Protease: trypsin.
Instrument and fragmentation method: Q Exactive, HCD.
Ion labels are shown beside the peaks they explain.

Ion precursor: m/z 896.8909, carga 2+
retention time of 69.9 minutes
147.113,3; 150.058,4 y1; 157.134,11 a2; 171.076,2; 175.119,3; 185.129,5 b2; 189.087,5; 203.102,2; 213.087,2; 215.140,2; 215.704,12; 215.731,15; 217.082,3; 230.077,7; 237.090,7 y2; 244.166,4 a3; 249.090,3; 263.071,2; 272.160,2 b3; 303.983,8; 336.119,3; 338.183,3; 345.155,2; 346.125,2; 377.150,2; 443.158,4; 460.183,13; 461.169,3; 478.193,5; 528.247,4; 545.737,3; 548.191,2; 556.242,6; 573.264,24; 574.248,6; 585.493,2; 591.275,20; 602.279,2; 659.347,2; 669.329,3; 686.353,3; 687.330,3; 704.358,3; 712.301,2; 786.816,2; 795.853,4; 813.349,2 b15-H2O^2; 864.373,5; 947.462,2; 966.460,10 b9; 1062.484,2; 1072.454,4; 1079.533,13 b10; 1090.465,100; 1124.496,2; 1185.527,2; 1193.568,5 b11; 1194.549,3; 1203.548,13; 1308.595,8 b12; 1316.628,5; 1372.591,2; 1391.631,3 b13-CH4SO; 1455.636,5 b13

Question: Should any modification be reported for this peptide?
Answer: Yes. Reportable: oxidation on M13.

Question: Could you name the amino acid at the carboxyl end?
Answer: M (methionine).

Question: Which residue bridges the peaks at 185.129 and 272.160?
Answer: The distance between the peaks is 87.031, which fits the residue mass of serine (S), 87.032.

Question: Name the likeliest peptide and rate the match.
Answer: AISEELDHALNDM[Oxidation]TSM (0.99)

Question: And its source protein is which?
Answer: Tropomyosin 1 (TPM1, A0A3Q1M1V8), residues 442 to 457.

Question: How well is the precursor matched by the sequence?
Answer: Compared with the calculated m/z (896.8900), the error amounts to +1.0 ppm.

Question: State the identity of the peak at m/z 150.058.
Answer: It is y1 at m/z 150.058: the last residue (M), charge 1+.

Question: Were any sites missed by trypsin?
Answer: None.